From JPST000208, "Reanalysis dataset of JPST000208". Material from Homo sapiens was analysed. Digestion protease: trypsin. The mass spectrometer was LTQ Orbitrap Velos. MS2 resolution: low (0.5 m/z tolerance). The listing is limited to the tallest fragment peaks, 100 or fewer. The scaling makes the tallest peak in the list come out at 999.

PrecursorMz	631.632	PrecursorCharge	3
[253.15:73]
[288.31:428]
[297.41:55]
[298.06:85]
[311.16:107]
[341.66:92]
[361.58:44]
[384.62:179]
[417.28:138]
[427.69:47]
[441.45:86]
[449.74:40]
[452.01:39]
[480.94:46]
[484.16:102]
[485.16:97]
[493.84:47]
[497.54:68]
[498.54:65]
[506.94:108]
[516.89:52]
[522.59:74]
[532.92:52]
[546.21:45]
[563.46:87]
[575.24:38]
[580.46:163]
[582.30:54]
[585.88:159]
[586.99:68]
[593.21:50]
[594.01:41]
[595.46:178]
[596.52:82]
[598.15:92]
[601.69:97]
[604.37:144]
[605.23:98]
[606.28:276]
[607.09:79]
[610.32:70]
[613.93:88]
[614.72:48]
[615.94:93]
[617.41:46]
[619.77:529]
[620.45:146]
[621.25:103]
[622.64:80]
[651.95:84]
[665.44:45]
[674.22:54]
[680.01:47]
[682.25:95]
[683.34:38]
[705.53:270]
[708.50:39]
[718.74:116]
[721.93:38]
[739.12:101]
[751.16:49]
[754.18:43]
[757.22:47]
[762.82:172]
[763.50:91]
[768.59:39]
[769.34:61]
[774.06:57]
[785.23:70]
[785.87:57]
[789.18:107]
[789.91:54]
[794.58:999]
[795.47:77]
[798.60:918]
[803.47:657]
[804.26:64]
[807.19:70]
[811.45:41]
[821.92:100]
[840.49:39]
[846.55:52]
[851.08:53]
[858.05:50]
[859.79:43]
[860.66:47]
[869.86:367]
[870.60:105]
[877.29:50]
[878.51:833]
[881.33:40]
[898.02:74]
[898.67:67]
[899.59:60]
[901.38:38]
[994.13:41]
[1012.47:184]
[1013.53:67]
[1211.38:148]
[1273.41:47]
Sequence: HC[+57.0215]ADHFLNSEHKEIR
Confidence: secure, 99%
Calculated monoisotopic mass: 1891.8748 Da
Intensity explained: 43%
Bond coverage: 12 of 14
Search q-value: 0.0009
From protein: Serine/threonine-protein kinase mTOR (MTOR, P42345)
Order not fixed by the main ion series: H11-K12, I14-R15
Peak annotations:
  288.31 y2
  298.06 b2
  311.16 b5^2+
  341.66 y5^2+
  384.62 b6^2+
  417.28 y3
  441.45 b7^2+
  449.74 y7^2+
  484.16 b4
  506.94 y8^2+
  563.46 y9^2+
  606.28 b10^2+
  682.25 y5
  683.34 y5 M+1
  705.53 y11^2+
  739.12 b12^2+
  762.82 y12^2+
  798.60 y13^2+
  803.47 b13^2+
  811.45 y6
  878.51 y14^2+
  881.33 b7
  1012.47 y8
  1013.53 y8 M+1
  1211.38 b10